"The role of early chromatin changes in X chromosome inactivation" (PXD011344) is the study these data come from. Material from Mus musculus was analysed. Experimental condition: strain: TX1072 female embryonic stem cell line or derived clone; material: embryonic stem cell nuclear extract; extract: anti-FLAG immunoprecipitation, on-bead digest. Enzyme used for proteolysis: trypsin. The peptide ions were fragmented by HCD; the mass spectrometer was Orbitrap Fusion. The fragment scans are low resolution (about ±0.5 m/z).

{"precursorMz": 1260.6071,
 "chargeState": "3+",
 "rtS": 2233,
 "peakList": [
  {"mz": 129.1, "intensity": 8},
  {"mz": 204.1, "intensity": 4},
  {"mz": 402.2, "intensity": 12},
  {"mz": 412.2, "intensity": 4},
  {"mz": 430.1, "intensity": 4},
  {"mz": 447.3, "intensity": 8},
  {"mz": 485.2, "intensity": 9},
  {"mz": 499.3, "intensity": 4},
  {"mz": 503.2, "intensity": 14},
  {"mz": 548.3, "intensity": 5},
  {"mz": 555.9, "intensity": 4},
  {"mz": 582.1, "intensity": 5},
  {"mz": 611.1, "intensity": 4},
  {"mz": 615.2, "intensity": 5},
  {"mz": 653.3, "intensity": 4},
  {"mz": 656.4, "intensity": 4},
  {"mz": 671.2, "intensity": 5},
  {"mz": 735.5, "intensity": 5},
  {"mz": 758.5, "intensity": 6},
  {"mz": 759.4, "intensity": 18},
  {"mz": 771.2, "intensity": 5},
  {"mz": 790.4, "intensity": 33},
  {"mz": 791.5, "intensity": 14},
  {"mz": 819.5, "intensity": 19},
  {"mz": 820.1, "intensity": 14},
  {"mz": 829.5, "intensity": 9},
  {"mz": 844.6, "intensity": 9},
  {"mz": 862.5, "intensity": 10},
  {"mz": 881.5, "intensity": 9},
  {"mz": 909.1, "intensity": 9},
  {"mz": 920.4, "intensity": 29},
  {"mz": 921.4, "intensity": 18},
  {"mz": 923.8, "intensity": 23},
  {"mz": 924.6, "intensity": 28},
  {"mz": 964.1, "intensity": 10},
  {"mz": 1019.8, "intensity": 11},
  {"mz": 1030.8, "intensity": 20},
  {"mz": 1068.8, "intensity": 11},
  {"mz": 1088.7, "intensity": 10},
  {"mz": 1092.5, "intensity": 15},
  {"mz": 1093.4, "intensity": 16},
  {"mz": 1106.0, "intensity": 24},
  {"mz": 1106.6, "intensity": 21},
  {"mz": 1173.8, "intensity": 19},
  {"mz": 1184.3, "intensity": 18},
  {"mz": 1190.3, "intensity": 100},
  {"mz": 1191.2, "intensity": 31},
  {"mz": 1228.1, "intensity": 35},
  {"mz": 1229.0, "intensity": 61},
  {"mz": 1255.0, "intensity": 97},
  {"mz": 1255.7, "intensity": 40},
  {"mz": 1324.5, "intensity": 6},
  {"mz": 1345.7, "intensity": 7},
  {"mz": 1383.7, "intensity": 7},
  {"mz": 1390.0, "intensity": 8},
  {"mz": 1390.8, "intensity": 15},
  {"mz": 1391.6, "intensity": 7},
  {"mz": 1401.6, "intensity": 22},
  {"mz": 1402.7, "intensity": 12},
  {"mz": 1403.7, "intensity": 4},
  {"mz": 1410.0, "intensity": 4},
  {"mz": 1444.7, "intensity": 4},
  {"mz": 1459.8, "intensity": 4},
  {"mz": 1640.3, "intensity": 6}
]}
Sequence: TKGDTPASAGDTLSVPAPAVQHEDTIKTECPNTNEGK
How sure: 0.90
Mods: none | Chemical formula: C157H255N45O61S | Theoretical neutral mass: 3778.7956 Da | Precursor mass error: +1.0 ppm | Explained intensity: 46% | Cleavages seen: 17 of 36 | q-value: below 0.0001 | Protein match: MICOS complex subunit MIC60 (Immt, E9PVS5) | Organism: Mus musculus | Neutral mass: 3778.799 Da | Residues whose order the peaks leave open: T1-K2, G3-D4, P6-A7, G10-D11, T12-V15, P16-A17, P18-D24, T25-I26, T28-E29, P31-N32, N34-E35, G36-K37
Explained peaks: y22^2+ at 1190.3, prec-H2O^3+ at 1255.0, y20^2+ at 1106.0, b15 at 1401.6, b24^2+ at 1173.8, y7 at 759.4, y35^3+ at 1184.3, y32^3+ at 1093.4, y10 at 1092.5, b5 at 503.2, b4 at 402.2, b15 iso1 at 1402.7, y8 at 862.5, b5-H2O at 485.2, b9 at 829.5, y26^2+ at 1390.0, y4 at 447.3, y1-H2O at 129.1, b15-H2O at 1383.7, b8 at 758.5, b7 at 671.2, y5 at 548.3, b6-H2O at 582.1, y2 at 204.1, y4-NH3 at 430.1, b7-H2O at 653.3, y11^2+ at 611.1, b29^2+ at 1459.8